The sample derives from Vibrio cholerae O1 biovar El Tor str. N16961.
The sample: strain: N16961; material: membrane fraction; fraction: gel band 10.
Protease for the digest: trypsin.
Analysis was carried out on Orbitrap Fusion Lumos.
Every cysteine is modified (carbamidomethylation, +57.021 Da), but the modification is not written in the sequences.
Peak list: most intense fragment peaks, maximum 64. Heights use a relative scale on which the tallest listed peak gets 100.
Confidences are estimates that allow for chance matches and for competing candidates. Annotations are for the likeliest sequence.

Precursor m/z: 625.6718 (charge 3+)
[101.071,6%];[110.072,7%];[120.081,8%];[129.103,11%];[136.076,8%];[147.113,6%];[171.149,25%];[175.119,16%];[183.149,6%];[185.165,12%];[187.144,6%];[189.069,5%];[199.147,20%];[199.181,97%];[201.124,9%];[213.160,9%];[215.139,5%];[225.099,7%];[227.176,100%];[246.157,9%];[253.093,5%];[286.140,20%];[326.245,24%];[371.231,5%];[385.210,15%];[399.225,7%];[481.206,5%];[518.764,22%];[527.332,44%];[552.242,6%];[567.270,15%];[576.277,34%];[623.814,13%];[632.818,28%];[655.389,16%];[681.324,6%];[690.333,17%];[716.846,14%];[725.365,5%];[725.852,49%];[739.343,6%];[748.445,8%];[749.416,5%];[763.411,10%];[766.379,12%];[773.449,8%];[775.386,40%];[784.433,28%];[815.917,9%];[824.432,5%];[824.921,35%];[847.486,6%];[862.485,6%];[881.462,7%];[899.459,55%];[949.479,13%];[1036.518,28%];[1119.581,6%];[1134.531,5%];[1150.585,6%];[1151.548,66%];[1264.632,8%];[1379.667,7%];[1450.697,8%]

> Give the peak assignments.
[(175.119, "y1 +R"), (246.157, "y2 +A"), (527.332, "y5 +PAL"), (655.389, "y6 +Q"), (784.433, "y7 +E"), (899.459, "y8 +D"), (1036.518, "y9 +H"), (518.764, "y9++"), (1151.548, "y10 +N[Deamidated]"), (576.277, "y10++"), (1264.632, "y11 +I"), (632.818, "y11++"), (1379.667, "y12 +D"), (690.333, "y12++"), (1450.697, "y13 +A"), (725.852, "y13++"), (775.386, "y14++ +V"), (824.921, "y15++ +V"), (881.462, "y16++ +L"), (227.176, "b2 +IL"), (326.245, "b3 +V"), (567.270, "y10-H2O++"), (623.814, "y11-H2O++"), (681.324, "y12-H2O++"), (716.846, "y13-H2O++"), (766.379, "y14-H2O++"), (815.917, "y15-H2O++"), (199.181, "a2"), (185.165, "int LV-CO"), (213.160, "int LV"), (225.099, "int N[Deamidated]H-CO"), (253.093, "int N[Deamidated]H"), (286.140, "int VAD"), (385.210, "int VVAD"), (399.225, "int VADI"), (481.206, "int DIN[Deamidated]H"), (101.071, "imm Q"), (110.072, "imm H")]

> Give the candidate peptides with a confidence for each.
{"ILVVADIN[Deamidated]HDEQPALAR": "99%"}

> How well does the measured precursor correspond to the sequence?
m/z calculated: 625.6705. Resulting error: +2.0 ppm.

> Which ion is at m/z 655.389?
The identity of the m/z 655.389 peak is y6: the last 6 residues (QPALAR), charge 1+.

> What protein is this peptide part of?
UspA domain-containing protein (VC_1433, Q9KS28), residues 7 to 23.